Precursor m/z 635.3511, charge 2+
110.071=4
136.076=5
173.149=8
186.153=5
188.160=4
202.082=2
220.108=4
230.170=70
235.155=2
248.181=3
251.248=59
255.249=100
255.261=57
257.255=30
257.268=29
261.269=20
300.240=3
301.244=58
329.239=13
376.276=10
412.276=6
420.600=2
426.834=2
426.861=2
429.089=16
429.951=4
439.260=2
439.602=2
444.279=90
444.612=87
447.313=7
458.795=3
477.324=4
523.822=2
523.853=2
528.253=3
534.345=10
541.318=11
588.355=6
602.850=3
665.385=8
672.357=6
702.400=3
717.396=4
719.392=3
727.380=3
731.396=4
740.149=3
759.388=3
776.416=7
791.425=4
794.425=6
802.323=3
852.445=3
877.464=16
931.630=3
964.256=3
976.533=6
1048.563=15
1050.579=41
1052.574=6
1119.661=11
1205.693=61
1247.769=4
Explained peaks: y1 at 376.276 | y2 at 447.313 | y3 at 534.345 | y4 at 665.385 | y5 at 794.425 | b1 at 329.239 | y5-H2O at 776.416 | y6-CH4SO at 877.464 | b2-CH4SO at 412.276 | b3-CH4SO at 541.318 | b4-CH4SO at 672.357 | b5-CH4SO at 759.388 | a1 at 301.244 | intact tag at 230.170
Plausible peptides:
#1 [TMT6plex]-VM[Oxidation]EMSAK[TMT6plex]	very likely, 90%
Modified residues: a TMT 6/10/11-plex tag on the N-terminus, oxidation on M2 and a TMT 6/10/11-plex tag on K7
Formula: C48[13C]8H98N10[15N]2O16S2
Matched intensity: 24%
Cleavages seen: 6 of 6
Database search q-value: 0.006
Source protein: Aldehyde dehydrogenase 9 family, member A1a, tandem duplicate 2 (A0A3Q2CWT6)
Taxon: Cyprinodon variegatus
Observed mass: 1268.688 Da

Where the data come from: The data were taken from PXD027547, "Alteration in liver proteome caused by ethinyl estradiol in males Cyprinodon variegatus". The sample is from Cyprinodon variegatus. The sample: run type: fraction series; material: liver; sex: male; TMT mix: 5 ethinyl estradiol 100 ng/L pools and 5 solvent control (DMSO) pools; time: 7 days exposure. The peptides result from digestion with trypsin. Instrument | LTQ Orbitrap Elite.